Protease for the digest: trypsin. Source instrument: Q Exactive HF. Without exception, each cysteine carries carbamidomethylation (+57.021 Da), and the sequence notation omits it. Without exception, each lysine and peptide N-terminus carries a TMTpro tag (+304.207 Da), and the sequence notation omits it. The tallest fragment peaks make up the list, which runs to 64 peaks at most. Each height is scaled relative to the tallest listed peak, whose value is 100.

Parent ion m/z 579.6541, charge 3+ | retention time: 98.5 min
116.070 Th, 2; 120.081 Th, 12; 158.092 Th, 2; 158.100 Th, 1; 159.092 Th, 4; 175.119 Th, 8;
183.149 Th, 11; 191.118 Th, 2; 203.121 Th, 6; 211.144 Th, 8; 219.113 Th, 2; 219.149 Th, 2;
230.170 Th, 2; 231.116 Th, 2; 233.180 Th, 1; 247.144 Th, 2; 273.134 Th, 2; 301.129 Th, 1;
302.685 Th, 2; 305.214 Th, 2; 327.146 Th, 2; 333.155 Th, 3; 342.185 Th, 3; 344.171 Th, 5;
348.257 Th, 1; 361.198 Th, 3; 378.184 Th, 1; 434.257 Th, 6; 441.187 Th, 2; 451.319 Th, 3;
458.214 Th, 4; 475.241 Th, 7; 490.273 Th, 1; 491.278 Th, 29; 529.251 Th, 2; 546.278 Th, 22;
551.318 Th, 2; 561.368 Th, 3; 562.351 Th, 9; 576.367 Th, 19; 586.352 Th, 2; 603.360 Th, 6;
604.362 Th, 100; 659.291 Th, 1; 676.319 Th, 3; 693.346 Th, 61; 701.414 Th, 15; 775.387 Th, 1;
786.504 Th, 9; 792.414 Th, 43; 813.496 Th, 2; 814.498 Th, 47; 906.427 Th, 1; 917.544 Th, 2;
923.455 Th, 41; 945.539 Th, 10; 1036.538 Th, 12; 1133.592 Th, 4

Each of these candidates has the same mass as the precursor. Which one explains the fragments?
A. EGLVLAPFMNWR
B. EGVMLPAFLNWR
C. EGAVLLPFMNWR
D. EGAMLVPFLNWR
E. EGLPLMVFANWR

E - EGLPLMVFANWR. Matches (b and y ions) = 7 for A, 5 for B, 5 for C, 6 for D and 15 for E.

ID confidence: almost certain
Labelled peaks: [(120.081, "imm. F"), (158.092, "y1-NH3"), (159.092, "imm. W"), (175.119, "y1"), (183.149, "internal LP-CO"), (191.118, "internal FA-CO"), (203.121, "internal MV-CO"), (211.144, "internal LP"), (219.113, "internal FA"), (219.149, "internal VF-CO"), (231.116, "internal MV"), (247.144, "internal VF"), (273.134, "internal NW-CO"), (301.129, "internal NW"), (305.214, "tag ion"), (333.155, "internal FAN"), (342.185, "internal PLM"), (344.171, "y2-NH3"), (361.198, "y2"), (378.184, "internal MVF"), (434.257, "b1"), (458.214, "y3-NH3"), (475.241, "y3"), (491.278, "b2"), (529.251, "y4-NH3"), (546.278, "y4"), (576.367, "a3"), (586.352, "b3-H2O"), (604.362, "b3"), (676.319, "y5-NH3"), (693.346, "y5"), (701.414, "b4"), (775.387, "y6-NH3"), (786.504, "a5"), (792.414, "y6"), (814.498, "b5"), (906.427, "y7-NH3"), (917.544, "a6"), (923.455, "y7"), (945.539, "b6"), (1036.538, "y8"), (1133.592, "y9")]